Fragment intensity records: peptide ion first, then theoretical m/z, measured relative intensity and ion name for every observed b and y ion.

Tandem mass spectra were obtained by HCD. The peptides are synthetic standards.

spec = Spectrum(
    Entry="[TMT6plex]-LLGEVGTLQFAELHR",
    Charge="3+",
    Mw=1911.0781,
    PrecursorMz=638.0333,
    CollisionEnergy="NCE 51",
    peak_list=[(175.119,4299,"y1"),(312.178,1000,"y2"),(313.174,100,"y5++"),(343.254,5600,"b1"),(425.262,1500,"y3"),(456.338,3401,"b2"),(513.360,4399,"b3"),(554.305,700,"y4"),(625.342,1300,"y5"),(642.402,9999,"b4"),(741.471,1400,"b5"),(772.410,1000,"y6"),(798.492,1899,"b6"),(899.540,400,"b7"),(900.469,400,"y7")]
)

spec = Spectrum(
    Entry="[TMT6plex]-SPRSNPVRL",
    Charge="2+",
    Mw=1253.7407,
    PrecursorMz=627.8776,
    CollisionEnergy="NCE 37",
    peak_list=[(288.203,674,"y2"),(317.202,2359,"b1"),(386.219,787,"b5++"),(434.746,562,"b6++"),(469.780,1461,"y8++"),(484.280,899,"b7++"),(484.324,562,"y4"),(562.330,9999,"b8++"),(570.356,674,"b3"),(598.367,1573,"y5"),(657.388,337,"b4"),(685.399,787,"y6"),(771.431,562,"b5"),(938.553,449,"y8"),(967.552,1011,"b7")]
)

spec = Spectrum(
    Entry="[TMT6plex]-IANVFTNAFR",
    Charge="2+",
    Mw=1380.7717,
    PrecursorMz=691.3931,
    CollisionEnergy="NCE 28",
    peak_list=[(175.119,6601,"y1"),(322.187,500,"y2"),(343.254,9999,"b1"),(393.224,600,"y3"),(414.291,3701,"b2"),(507.267,500,"y4"),(528.334,1999,"b3"),(608.315,800,"y5"),(627.403,3701,"b4"),(755.383,1999,"y6"),(774.471,2300,"b5"),(854.452,900,"y7"),(875.519,1000,"b6"),(968.495,1800,"y8"),(989.562,1000,"b7"),(1039.532,6098,"y9"),(1060.599,1700,"b8"),(1207.667,1700,"b9")]
)

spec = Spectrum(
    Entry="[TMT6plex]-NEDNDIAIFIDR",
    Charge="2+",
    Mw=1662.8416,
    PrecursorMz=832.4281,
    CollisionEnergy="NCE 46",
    peak_list=[(175.119,7499,"y1"),(290.146,700,"y2"),(344.213,1999,"b1"),(403.230,400,"y3"),(473.256,1400,"b2"),(550.298,700,"y4"),(588.283,2500,"b3"),(663.382,400,"y5"),(702.326,1000,"b4"),(734.420,500,"y6"),(817.353,9999,"b5"),(847.504,1400,"y7"),(930.437,1500,"b6"),(962.531,100,"y8"),(1001.474,1400,"b7"),(1076.573,400,"y9"),(1114.558,100,"b8")]
)

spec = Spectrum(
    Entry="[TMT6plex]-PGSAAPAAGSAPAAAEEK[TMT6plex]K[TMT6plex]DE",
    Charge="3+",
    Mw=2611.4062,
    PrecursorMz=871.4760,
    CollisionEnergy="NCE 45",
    peak_list=[(384.244,1100,"b2"),(471.276,4499,"b3"),(489.305,200,"y4++"),(542.314,7099,"b4"),(553.827,200,"y5++"),(613.351,9999,"b5"),(620.345,800,"y3"),(689.385,200,"y8++"),(710.403,300,"b6"),(773.430,200,"y10++"),(781.441,1999,"b7"),(852.478,700,"b8"),(909.499,600,"b9"),(977.603,400,"y4"),(996.531,800,"b10"),(1067.568,300,"b11"),(1106.646,200,"y5"),(1235.688,100,"y6"),(1306.695,200,"b14"),(1377.732,200,"b15")]
)

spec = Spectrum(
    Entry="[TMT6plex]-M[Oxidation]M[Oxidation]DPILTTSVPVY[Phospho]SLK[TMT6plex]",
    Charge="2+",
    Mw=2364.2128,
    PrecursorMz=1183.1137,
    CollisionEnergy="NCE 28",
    peak_list=[(376.276,3100,"y1"),(377.206,600,"b1"),(489.360,700,"y2"),(524.241,600,"b2"),(576.392,800,"y3"),(639.268,9999,"b3"),(819.422,600,"y4"),(849.405,1300,"b5"),(962.489,1600,"b6"),(1015.543,9701,"y6"),(1063.536,900,"b7"),(1114.611,900,"y7"),(1164.584,1100,"b8"),(1201.643,1000,"y8"),(1251.616,800,"b9"),(1302.691,1200,"y9"),(1350.685,3601,"b10"),(1403.739,1899,"y10"),(1516.823,1200,"y11"),(1726.959,5297,"y13")]
)

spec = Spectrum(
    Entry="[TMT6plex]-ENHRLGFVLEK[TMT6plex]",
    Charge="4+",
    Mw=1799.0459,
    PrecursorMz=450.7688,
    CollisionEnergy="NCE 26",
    peak_list=[(309.705,400,"y3++"),(361.868,400,"b7+++"),(376.276,2900,"y1"),(394.891,300,"b8+++"),(468.764,400,"b6++"),(505.318,5297,"y2"),(542.298,5600,"b7++"),(591.833,9999,"b8++"),(618.402,1400,"y3"),(648.375,2099,"b9++")]
)

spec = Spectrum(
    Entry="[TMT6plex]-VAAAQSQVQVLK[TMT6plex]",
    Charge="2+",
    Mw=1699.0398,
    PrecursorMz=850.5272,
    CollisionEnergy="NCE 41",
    peak_list=[(329.239,9599,"b1"),(376.276,8798,"y1"),(400.276,9999,"b2"),(471.313,9799,"b3"),(472.311,1200,"y6++"),(489.360,6401,"y2"),(542.350,7001,"b4"),(588.428,3300,"y3"),(670.409,5400,"b5"),(716.487,3000,"y4"),(757.441,3000,"b6"),(815.555,1899,"y5"),(885.499,4399,"b7"),(943.614,500,"y6"),(984.568,2500,"b8"),(1030.646,1200,"y7"),(1112.626,2099,"b9"),(1158.704,400,"y8"),(1211.695,700,"b10"),(1229.741,400,"y9"),(1300.779,300,"y10"),(1324.779,200,"b11"),(1371.816,400,"y11")]
)